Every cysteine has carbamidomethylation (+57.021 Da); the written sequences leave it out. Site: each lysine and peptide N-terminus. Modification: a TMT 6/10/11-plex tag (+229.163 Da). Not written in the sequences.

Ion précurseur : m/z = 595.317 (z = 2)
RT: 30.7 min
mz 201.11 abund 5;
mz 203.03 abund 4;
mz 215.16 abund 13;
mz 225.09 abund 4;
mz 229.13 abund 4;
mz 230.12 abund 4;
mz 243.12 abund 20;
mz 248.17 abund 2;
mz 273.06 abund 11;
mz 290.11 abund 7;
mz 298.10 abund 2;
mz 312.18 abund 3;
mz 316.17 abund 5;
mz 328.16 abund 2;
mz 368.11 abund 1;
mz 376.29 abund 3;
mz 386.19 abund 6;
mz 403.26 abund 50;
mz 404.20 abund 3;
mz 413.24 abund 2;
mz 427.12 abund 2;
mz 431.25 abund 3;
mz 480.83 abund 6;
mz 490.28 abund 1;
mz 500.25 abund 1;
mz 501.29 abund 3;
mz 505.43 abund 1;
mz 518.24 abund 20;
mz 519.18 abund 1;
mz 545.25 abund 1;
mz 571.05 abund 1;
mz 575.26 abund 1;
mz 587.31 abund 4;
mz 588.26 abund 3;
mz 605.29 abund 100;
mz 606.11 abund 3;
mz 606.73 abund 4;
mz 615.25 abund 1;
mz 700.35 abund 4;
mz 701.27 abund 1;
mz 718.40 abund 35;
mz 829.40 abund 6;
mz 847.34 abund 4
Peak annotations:
- b3, 587.31
- y7, 829.40
Peptide: MEPLAPM[Oxidation]R
Match probability: 0.65
Also possible: M[Oxidation]EPLAPMR, probability 0.05

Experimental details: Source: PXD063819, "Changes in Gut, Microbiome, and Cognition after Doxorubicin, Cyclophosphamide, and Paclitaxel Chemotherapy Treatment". This sample is of Mus musculus origin. For digestion, trypsin was used. Measured on Orbitrap Eclipse. Fragment masses are of low resolution, good to about 0.5 m/z.